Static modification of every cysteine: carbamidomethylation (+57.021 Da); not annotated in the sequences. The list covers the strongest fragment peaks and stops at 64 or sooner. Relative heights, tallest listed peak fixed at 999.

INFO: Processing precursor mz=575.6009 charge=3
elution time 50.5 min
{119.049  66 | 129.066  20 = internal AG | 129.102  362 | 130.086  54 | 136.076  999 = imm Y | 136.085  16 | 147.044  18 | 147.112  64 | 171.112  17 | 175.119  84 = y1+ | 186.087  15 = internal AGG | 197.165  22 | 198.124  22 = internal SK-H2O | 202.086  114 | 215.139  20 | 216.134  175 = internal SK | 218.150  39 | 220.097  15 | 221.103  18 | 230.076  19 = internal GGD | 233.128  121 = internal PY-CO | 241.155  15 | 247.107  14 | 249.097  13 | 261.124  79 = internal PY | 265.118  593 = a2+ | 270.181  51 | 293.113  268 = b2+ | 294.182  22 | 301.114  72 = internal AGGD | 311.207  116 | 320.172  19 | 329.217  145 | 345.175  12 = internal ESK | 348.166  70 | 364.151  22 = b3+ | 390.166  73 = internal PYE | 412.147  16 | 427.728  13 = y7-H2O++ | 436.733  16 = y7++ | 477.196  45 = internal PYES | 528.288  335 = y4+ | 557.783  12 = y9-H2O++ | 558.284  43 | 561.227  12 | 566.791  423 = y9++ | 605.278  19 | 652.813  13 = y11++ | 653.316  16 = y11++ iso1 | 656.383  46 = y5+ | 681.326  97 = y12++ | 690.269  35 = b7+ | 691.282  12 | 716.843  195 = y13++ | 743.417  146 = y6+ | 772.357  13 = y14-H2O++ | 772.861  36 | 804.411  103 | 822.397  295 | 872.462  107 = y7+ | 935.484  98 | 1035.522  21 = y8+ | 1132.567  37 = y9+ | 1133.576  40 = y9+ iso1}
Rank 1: YEAGGDPYESKPQQR (0.99)
Modifications: none; Calculated mass: 1723.7802 Da; Mass error: +0.4 ppm; Cleavages seen: 10 of 14; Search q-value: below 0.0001; Protein: SH3 domain-containing protein (TRIADDRAFT_55897, B3RW62); Residues whose order the peaks leave open: Y1-E2, G5-D6, P12-Q14

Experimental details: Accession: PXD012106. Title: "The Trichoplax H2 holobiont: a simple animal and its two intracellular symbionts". Sampled organism(s): Trichoplax sp. H2. Recorded for this sample: material: whole animals. The digest was prepared with trypsin. MS instrument: Q Exactive | fragmentation: HCD.